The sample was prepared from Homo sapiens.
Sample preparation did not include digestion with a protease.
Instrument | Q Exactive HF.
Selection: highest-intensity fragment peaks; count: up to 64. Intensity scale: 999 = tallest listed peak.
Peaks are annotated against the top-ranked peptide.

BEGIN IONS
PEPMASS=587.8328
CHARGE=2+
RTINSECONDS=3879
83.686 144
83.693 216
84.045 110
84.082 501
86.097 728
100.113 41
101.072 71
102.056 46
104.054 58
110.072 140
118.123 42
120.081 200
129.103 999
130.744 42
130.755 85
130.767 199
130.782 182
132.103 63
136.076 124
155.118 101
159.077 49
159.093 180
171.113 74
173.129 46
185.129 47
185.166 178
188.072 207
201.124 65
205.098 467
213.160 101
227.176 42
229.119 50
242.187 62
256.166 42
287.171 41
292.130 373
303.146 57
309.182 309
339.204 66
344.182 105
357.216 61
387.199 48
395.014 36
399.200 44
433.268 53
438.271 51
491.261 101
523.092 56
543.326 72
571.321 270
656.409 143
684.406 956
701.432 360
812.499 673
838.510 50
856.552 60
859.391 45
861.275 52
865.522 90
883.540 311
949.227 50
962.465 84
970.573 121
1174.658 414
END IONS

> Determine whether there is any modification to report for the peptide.
No modification to report.

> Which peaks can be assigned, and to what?
y(1) +W at 205.10 | y(2) +S at 292.13 | y(4) +KA at 491.26 | b(3) +RTE at 387.20 | b(5) +AI at 571.32 | b(6) +L at 684.41 | b(7) +K at 812.50 | b(8) +A at 883.54 | b(9) +S at 970.57 | b(8)-H2O at 865.52 | b(8)-H2O 2+ at 433.27 | a(5) at 543.33 | a(6) at 656.41 | precursor at 1174.66 | int. AS at 159.08 | int. AI at 185.13 | int. IL at 227.18 | int. LK at 242.19 | int. KAS at 287.17 | Imm-E-H2O at 84.05 | Imm-K-NH3 at 84.08 | Imm-L/I at 86.10 | Imm-E at 102.06 | Imm-W at 159.09

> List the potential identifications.
RTEAILKASW
Certainty: very strong, 99%

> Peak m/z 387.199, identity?
The m/z 387.199 peak is b(3), meaning the first 3 residues (RTE), charge 1+.

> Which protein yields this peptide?
NBAS subunit of NRZ tethering complex (NBAS, A2RRP1), residues 2131 to 2140.

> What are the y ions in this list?
y1, y2 and y4.

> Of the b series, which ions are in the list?
b3, b5, b6, b7, b8 and b9.